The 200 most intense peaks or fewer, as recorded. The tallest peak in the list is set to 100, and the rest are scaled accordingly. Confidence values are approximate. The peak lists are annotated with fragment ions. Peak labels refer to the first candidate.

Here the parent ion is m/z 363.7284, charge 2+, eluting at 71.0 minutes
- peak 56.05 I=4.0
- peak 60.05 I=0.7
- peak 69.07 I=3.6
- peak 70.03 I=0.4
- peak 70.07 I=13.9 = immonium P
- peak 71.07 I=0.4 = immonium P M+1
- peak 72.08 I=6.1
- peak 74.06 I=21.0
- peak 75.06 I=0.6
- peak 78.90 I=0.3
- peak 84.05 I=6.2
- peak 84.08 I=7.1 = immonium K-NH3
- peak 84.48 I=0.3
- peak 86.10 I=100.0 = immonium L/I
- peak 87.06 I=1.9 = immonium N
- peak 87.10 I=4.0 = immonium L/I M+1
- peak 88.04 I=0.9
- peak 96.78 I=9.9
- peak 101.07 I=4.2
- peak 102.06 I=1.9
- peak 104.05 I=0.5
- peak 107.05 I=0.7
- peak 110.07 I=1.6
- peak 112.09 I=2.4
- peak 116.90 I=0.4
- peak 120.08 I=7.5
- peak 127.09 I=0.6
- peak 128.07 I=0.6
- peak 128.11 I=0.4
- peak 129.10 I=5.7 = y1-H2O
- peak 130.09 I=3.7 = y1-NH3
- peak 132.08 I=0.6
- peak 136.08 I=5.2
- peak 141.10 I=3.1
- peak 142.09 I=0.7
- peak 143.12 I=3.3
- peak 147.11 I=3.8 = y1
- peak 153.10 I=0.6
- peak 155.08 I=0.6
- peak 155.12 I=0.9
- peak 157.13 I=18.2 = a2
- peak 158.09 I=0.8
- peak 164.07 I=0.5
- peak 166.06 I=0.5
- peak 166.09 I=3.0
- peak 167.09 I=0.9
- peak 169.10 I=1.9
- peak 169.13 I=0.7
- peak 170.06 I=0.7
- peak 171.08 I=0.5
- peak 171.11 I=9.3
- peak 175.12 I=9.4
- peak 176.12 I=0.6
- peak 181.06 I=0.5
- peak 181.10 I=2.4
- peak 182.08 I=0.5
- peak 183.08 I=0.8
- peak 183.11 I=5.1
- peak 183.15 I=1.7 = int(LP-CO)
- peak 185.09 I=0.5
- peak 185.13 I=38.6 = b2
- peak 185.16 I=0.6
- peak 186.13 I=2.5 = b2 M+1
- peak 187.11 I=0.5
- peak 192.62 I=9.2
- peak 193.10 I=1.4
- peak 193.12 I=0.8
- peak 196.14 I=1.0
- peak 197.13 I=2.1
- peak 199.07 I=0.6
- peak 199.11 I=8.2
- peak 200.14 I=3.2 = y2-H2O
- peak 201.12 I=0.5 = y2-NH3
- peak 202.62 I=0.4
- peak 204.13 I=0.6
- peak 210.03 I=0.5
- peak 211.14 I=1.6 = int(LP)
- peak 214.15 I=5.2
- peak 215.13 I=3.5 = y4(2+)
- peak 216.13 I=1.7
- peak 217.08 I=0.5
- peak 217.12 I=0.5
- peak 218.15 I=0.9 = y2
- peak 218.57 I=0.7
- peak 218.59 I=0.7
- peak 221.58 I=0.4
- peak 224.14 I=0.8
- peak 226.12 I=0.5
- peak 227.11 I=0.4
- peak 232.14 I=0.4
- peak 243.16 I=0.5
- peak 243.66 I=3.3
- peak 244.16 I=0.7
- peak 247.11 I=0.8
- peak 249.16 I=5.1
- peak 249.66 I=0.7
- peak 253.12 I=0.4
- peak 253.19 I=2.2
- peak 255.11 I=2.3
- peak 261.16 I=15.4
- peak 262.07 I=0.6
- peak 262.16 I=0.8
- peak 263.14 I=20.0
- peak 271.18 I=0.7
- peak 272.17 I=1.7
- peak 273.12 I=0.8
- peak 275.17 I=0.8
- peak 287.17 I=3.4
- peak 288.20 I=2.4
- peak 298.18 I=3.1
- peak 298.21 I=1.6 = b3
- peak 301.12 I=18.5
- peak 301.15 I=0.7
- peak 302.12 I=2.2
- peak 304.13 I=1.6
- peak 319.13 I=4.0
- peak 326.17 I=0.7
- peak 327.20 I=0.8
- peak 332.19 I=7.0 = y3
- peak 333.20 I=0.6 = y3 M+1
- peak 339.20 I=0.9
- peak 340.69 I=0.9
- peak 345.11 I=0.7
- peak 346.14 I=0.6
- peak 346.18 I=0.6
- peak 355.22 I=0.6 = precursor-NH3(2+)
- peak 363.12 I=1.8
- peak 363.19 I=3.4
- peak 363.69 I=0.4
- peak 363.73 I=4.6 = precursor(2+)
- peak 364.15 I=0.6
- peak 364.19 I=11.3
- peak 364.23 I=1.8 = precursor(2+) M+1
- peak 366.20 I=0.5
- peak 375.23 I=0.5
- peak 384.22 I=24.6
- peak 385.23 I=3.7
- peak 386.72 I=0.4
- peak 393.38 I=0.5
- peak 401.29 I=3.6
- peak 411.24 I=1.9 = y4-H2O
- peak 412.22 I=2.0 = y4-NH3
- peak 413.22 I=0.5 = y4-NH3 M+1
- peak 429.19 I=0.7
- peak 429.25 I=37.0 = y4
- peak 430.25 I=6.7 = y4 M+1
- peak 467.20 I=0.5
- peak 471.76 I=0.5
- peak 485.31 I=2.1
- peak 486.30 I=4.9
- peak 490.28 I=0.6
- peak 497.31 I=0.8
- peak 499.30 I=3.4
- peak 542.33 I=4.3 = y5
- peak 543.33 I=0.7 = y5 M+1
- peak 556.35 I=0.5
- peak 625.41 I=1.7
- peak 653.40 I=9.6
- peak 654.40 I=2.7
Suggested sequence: ALLPNAK
Reliability: 90%
Close rivals: none
Formula: C33H59N9O9
Mass error: -1.8 ppm
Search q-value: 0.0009

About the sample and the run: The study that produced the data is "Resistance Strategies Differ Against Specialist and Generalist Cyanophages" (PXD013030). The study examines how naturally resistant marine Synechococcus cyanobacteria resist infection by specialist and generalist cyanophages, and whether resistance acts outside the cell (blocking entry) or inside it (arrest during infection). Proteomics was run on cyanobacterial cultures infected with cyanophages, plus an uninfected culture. The sample: organism: Synechococcus; treatment: cyanophage infection. The peptides come from proteins digested with trypsin. Fragmentation by HCD; spectra measured on Q Exactive.